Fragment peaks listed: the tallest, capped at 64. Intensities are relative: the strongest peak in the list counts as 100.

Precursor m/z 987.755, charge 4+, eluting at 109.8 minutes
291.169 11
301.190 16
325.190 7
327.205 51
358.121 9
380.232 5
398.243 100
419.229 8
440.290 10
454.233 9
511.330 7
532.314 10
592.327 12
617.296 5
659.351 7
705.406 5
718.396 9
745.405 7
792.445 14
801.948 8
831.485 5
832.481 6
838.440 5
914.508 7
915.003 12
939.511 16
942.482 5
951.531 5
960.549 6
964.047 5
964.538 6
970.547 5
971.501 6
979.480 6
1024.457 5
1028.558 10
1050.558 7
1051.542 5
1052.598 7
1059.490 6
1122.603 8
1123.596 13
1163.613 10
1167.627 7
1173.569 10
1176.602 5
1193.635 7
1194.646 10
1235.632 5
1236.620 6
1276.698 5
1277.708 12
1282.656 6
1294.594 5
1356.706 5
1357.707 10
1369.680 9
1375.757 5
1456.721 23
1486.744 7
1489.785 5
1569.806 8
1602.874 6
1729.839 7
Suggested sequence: NIVIAVGGRPHYPDIPGAVEYC(cam)ISSDDIFSLGHPPGK - confident, 99%
Calculated mass: 3946.9676 Da
Share of listed intensity explained: 63%
Backbone bonds with an ion: 22 of 36
Neutral mass: 3946.991 Da
Residues the ladder does not order: N1-V3, V6-Y12, P13-D14, P16-A18, G32-H33, P35-K37
Peak identities: 301.19 y3; 398.24 y4; 592.33 y6; 705.41 y7; 792.45 y8; 939.51 y9; 1052.60 y10; 1167.63 y11; 1282.66 y12; 1369.68 y13; 1456.72 y14; 1569.81 y15; 1729.84 y16; 1173.57 y22++; 327.21 b3; 440.29 b4; 511.33 b5; 1277.71 b12; 745.41 b14++; 1602.87 b15; 801.95 b15++; 914.51 b18++; 964.05 b19++; 1028.56 b20++; 380.23 y4-H2O; 325.19 internal PGAV; 454.23 internal PGAVE; 617.30 internal PGAVEY; 915.00 b18++ iso1

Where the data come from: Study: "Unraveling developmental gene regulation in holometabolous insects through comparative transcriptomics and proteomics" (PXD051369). Source species: Bombyx mori. Enzymatic digestion was performed using trypsin. Tandem mass spectra were obtained on Orbitrap Exploris 480 by means of HCD fragmentation.